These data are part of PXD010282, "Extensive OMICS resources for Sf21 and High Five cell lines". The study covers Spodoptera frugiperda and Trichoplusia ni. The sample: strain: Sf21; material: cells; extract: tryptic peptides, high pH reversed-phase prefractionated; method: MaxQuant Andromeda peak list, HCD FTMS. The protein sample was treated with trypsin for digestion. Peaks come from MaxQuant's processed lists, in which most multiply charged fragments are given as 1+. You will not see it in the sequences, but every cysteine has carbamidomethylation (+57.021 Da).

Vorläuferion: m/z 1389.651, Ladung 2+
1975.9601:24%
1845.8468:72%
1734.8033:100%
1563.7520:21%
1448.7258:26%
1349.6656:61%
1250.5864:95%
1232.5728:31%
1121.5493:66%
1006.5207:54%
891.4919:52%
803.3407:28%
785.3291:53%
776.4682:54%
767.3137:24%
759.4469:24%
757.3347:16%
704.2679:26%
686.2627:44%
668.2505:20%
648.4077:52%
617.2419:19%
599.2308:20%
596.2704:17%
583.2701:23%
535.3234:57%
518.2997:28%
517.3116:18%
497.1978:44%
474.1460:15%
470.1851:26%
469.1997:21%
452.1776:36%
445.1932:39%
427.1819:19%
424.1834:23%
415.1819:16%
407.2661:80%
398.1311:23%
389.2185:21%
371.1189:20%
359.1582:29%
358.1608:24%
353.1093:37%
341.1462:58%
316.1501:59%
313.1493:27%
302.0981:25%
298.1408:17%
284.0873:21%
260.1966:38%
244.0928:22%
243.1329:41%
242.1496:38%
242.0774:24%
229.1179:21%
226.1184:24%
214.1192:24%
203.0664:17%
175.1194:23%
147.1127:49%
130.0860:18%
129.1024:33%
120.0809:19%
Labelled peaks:
- y1+ +K, 147.1127
- y2+ +L, 260.1966
- y3+ +F, 407.2661
- y4+ +Q, 535.3234
- y5+ +L, 648.4077
- y6+ +Q, 776.4682
- y7+ +D, 891.4919
- y8+ +D, 1006.5207
- y9+ +D, 1121.5493
- y10+ +E, 1250.5864
- y11+ +V, 1349.6656
- y12+ +V, 1448.7258
- y13+ +D, 1563.7520
- y15+ +GN, 1734.8033
- y17+ +IQ, 1975.9601
- b2+ +SD, 203.0664
- b3+ +L, 316.1501
- b4+ +E, 445.1932
- b6+ +DG, 617.2419
- b7+ +S, 704.2679
- b8+ +V, 803.3407
- y1-H2O+, 129.1024
- y1-NH3+, 130.0860
- y4-H2O+, 517.3116
- y4-NH3+, 518.2997
- y6-NH3+, 759.4469
- y10-H2O+, 1232.5728
- y16-NH3+, 1845.8468
- b3-H2O+, 298.1408
- b4-H2O+, 427.1819
- b6-H2O+, 599.2308
- b7-H2O+, 686.2627
- b8-H2O+, 785.3291
- int. DL, 229.1179
- int. IQ, 242.1496
- int. LE, 243.1329
- int. DQ, 244.0928
- int. EDG-H2O, 284.0873
- int. EDG, 302.0981
- int. DLE, 358.1608
- int. DGSV, 359.1582
- int. LQF, 389.2185
- int. LEDG, 415.1819
- int. DDDQ, 474.1460
- immonium F, 120.0809
Putative peptide: SDLEDGSVIQGNDVVEDDDQLQFLK
Confidence: 0.99
Molecular formula: C117H184N30O48 | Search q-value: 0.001 | Precursor neutral mass: 2777.287 Da | Residues whose order the peaks leave open: S1-D2, D5-G6, I9-Q10, G11-N12